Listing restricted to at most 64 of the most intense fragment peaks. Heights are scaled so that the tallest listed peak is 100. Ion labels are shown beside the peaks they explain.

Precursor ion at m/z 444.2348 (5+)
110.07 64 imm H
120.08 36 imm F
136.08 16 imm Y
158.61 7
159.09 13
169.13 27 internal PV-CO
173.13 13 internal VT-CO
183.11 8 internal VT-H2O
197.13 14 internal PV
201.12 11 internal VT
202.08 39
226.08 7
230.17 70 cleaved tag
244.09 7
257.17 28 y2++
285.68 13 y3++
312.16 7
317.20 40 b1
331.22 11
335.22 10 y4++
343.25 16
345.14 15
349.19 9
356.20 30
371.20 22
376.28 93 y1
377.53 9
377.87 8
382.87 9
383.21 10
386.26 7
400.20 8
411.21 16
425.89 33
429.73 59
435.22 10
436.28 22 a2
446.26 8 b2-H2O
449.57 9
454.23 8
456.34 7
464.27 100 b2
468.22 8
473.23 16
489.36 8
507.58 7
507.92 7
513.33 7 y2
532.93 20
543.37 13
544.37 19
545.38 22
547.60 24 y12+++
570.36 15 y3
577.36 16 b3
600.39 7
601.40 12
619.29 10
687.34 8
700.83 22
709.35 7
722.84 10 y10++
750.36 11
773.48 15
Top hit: (tmt)-SFIPVYVTENMVGHK(tmt) plus a calcium ion in place of two protons (+37.947 Da), site not determined
Match confidence: fairly confident, 90%
Could also be: none in contention
Protein: Small ribosomal subunit protein uS19 (rpsS, A0A0N0IVC5) | Protein positions: 56-70

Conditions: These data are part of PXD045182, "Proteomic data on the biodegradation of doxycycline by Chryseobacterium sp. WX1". Sample: Chryseobacterium sp. P567. Experimental condition: strain: WX1; material: cells; time: 24 h; medium: doxycycline degradation medium. Protein cleavage by trypsin. Acquisition: HCD on Orbitrap Exploris 480.